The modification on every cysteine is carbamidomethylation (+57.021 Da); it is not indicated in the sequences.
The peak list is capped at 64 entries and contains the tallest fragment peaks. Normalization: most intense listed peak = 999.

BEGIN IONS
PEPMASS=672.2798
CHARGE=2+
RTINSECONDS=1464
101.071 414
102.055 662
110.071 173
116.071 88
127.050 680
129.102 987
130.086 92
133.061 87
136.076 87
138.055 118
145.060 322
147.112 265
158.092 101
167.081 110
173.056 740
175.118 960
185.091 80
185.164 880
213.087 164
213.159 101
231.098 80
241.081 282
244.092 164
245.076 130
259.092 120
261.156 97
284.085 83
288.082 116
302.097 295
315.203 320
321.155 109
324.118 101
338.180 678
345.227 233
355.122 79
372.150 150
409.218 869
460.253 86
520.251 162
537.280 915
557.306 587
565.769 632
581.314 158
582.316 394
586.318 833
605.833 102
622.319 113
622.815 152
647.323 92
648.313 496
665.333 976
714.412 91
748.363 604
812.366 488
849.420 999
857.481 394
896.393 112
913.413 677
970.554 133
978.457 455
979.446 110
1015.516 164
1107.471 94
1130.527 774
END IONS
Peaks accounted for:
immonium Q: 101.071
immonium E: 102.055
immonium Y: 136.076
a2: 145.060
y1-NH3: 158.092
b2: 173.056
y1: 175.118
b3-H2O: 284.085
b3: 302.097
y2-NH3: 321.155
y2: 338.180
y3: 409.218
y4-NH3: 520.251
y4: 537.280
y5-NH3: 648.313
y5: 665.333
y6: 812.366
y7-CH4SO: 849.420
y7-NH3: 896.393
y7: 913.413
y8-CH4SO: 978.457
Putative peptide: GDEETM[Oxidation]QQAYR 0.99
Modifications: oxidation on M6 | Molecular formula: C53H82N16O23S | Theoretical neutral mass: 1342.5459 Da | Explained intensity: 49% | Cleavages seen: 9 of 10 | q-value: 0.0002 | Taxon: Mytilus edulis | Order not shown by the fragments: G1-D2

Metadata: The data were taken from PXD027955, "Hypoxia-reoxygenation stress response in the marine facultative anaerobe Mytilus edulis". The sample originates from Mytilus edulis. Digest: trypsin. Data acquired on Q Exactive.